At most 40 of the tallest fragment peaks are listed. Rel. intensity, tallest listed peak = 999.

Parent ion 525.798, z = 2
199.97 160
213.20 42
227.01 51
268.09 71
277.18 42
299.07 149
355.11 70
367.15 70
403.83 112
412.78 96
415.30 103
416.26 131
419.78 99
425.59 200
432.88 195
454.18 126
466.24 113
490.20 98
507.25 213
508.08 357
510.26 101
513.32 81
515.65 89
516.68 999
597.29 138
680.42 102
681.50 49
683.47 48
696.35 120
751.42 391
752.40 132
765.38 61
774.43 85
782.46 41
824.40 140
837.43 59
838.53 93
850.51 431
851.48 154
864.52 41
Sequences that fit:
1. LLQVSVDDR[Label:13C(6)]	very strong, 98%
Mods: a heavy SILAC label on R9 | Intensity explained: 36% | Protein match: Utrophin (UTRN, P46939) | Residues: 2783-2791 | Organism: Homo sapiens | Residues the ladder does not order: V6-R9
Matched peaks:
299.07	y5++
355.11	b3
403.83	y7-H2O++
412.78	y7++
454.18	b4
510.26	y4
513.32	a5
516.68	precursor-H2O++
597.29	y5
696.35	y6
824.40	y7

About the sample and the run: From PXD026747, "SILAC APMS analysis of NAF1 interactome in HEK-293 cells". Species sampled: Homo sapiens. Sample details: strain: Flp-In T-REx 293; material: cells; time: 3 h induction. The digesting enzyme was trypsin. The measurements were made on LTQ Orbitrap Elite. Fragment m/z values are accurate only to about 0.5.